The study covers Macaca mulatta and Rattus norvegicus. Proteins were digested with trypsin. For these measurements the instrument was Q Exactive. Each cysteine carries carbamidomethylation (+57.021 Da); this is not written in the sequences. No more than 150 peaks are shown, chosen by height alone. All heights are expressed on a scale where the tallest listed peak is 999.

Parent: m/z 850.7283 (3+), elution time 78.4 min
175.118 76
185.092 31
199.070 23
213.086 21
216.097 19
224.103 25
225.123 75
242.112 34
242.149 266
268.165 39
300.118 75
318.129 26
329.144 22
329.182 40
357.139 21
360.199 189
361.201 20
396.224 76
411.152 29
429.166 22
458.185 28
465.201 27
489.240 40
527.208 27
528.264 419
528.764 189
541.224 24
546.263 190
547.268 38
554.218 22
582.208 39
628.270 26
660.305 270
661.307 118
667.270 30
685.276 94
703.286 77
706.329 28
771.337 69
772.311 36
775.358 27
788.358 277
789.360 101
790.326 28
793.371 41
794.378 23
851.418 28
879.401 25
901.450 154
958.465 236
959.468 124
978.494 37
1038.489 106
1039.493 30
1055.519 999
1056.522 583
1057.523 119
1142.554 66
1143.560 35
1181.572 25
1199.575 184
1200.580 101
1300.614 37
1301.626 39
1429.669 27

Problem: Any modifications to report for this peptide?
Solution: No modification to report.

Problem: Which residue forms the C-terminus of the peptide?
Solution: Arginine (R).

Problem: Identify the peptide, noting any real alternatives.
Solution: LQSTEFSPSGSETGSPGLQNGEGQR (confident, 99%)

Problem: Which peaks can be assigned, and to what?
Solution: y1 = 175.118, int. SP = 185.092, int. QS = 216.097, int. PSG-H2O = 224.103, b2-NH3 = 225.123, int. PSG = 242.112, b2 = 242.149, int. PGL = 268.165, int. STE-H2O = 300.118, int. STE = 318.129, int. SPSG = 329.144, b3 = 329.182, y3 = 360.199, y3 13C = 361.201, int. PGLQ = 396.224, int. PSGSE = 458.185, y4 = 489.240, y10++ = 528.264, y10++ 13C = 528.764, y5 = 546.263, y5 13C = 547.268, y6 = 660.305, y6 13C = 661.307, b6 = 706.329, y7-NH3 = 771.337, b7-H2O = 775.358, y7 = 788.358, y7 13C = 789.360, b7 = 793.371, b7 13C = 794.378, y18++ = 879.401, y8 = 901.450, y9 = 958.465, y9 13C = 959.468, y10-NH3 = 1038.489, y10-NH3 13C = 1039.493, y10 = 1055.519, y10 13C = 1056.522, y10 13C2 = 1057.523, y11 = 1142.554, y11 13C = 1143.560, y12-H2O = 1181.572, y12 = 1199.575, y12 13C = 1200.580, y13 = 1300.614, y13 13C = 1301.626, y14 = 1429.669